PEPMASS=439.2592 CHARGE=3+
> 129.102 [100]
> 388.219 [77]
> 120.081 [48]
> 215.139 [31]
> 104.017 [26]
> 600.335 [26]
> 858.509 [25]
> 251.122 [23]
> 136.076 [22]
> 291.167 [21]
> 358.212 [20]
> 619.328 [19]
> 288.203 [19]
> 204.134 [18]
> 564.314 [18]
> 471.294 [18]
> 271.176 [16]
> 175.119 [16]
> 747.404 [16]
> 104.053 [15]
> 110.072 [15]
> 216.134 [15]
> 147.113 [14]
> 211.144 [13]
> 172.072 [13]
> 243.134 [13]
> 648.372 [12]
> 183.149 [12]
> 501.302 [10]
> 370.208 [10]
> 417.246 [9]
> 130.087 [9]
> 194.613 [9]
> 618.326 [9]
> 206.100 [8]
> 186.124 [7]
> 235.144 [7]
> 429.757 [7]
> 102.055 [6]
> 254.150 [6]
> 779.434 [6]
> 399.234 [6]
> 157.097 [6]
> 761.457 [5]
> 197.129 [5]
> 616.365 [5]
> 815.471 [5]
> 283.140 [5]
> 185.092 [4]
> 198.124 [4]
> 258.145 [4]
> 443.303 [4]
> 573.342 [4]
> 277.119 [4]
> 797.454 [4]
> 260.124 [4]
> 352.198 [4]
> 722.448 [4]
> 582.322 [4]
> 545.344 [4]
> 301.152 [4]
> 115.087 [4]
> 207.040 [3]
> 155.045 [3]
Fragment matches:
| m/z | ion |
|---|---|
| 102.06 | immonium E |
| 120.08 | immonium F |
| 129.10 | y1-H2O+ |
| 130.09 | y1-NH3+ |
| 147.11 | y1+ |
| 186.12 | y2-H2O+ |
| 194.61 | y4++ |
| 204.13 | y2+ |
| 215.14 | a2+ |
| 243.13 | b2+ |
| 291.17 | y3+ |
| 358.21 | int. PLF |
| 370.21 | y4-H2O+ |
| 388.22 | y4+ |
| 399.23 | b7-H2O++ |
| 429.76 | y8++ |
| 471.29 | int. PLFL |
| 501.30 | y5+ |
| 648.37 | y6+ |
| 761.46 | y7+ |
| 797.45 | b7-H2O+ |
| 815.47 | b7+ |
| 858.51 | y8+ |
Possible peptides:
- LESKPLFLPSGK (99%)
Molecular formula: C62H102N14O17; Monoisotopic mass: 1314.7547 Da; Matched intensity: 54%; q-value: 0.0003; Neutral mass: 1314.756 Da; Order not shown by the fragments: L1-E2, S3-K4

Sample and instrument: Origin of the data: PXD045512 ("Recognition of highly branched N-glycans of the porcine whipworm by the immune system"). This one is from Trichuris suis. Digestion was done with trypsin. Acquisition instrument: Q Exactive.